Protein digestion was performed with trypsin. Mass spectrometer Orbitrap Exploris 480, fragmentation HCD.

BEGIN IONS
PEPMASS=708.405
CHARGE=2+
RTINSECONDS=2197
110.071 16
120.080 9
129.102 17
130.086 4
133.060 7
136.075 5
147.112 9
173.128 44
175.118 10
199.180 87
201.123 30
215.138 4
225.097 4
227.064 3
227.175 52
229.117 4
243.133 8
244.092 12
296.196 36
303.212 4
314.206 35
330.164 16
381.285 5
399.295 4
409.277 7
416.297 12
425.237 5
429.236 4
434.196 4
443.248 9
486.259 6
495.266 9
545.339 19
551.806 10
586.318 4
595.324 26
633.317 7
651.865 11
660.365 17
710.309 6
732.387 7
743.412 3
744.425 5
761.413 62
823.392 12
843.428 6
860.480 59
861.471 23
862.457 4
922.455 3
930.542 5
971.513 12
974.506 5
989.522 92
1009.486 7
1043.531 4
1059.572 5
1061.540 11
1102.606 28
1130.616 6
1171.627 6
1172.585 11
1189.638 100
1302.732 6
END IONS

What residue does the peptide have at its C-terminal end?
Lysine, written K.

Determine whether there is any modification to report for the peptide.
No modifications to list.

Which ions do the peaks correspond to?
147.112 is y1; 303.212 is y2; 416.297 is y3; 545.339 is y4; 660.365 is y5; 761.413 is y6; 860.480 is y7; 989.522 is y8; 495.266 is y8^2; 1102.606 is y9; 551.806 is y9^2; 1189.638 is y10; 595.324 is y10^2; 1302.732 is y11; 651.865 is y11^2; 227.175 is b2; 314.206 is b3; 129.102 is y1-18; 130.086 is y1-17; 971.513 is y8-18; 486.259 is y8-18^2; 1171.627 is y10-18; 586.318 is y10-18^2; 296.196 is b3-18; 409.277 is b4-18; 199.180 is a2; 173.128 is internal LS-28; 201.123 is internal LS; 215.138 is internal IE-28; 229.117 is internal EV; 243.133 is internal IE; 330.164 is internal SIE; 429.236 is internal SIEV; 443.248 is internal LSIE

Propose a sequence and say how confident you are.
LLSIEVTDELRK
P(correct): 99%
Looks chimeric with: DQYSVIFESGDR, charge 2, m/z 708.33; its peaks: 175.118 is y1; 244.092 is b2; 434.196 is y4; 710.309 is y6; 823.392 is y7; 922.455 is y8; 1009.486 is y9